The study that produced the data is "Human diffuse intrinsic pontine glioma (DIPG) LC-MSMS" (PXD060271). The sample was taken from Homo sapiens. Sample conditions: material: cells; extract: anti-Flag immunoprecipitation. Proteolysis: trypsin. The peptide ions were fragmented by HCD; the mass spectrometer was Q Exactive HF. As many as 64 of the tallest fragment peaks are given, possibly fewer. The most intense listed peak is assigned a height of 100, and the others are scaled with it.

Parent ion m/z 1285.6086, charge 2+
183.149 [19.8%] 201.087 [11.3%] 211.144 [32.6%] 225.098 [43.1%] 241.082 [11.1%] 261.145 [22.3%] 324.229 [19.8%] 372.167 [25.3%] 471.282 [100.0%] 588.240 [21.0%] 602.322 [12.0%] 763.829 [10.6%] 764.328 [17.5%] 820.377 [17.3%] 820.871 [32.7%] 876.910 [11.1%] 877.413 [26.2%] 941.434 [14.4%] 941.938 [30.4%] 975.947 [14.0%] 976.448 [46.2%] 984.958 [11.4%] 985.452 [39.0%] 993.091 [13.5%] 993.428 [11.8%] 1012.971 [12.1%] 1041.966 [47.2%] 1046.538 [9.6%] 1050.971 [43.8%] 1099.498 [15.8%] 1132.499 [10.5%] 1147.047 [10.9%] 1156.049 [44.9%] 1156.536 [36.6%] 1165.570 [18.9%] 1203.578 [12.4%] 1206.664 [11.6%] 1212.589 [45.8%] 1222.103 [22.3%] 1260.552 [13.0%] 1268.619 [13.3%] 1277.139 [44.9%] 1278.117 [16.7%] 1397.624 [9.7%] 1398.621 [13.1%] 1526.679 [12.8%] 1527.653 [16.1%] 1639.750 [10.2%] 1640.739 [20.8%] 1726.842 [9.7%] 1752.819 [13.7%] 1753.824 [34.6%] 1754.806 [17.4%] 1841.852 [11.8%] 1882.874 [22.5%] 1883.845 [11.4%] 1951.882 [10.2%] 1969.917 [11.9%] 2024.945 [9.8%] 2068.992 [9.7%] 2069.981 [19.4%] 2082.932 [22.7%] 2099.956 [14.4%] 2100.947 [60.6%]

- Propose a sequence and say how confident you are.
  #1 SHFTDKETGQEHELIESMPLLE - 0.99

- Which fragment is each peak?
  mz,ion
261.145,y2
471.282,y4
602.322,y5
225.098,b2
372.167,b3
588.240,b5
1260.552,b11
1397.624,b12
763.829,b13^2
1639.750,b14
820.377,b14^2
1752.819,b15
876.910,b15^2
941.434,b16^2
984.958,b17^2
2099.956,b18
1951.882,b17-NH3
975.947,b17-H2O^2
976.448,b17-NH3^2
2082.932,b18-NH3
1041.966,b18-NH3^2
1203.578,b21-NH3^2
183.149,int(PL-CO)
211.144,int(PL)
324.229,int(PLL)
764.328,b13^2 13C
820.871,b14^2 13C
941.938,b16^2 13C
1398.621,b12 13C

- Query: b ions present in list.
  b2, b3, b5, b11, b12, b13, b14, b15, b16, b17 and b18.

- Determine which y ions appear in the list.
  y2, y4 and y5.

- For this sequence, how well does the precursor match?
  Calculation gives m/z 1285.6076, hence an error of +0.8 ppm.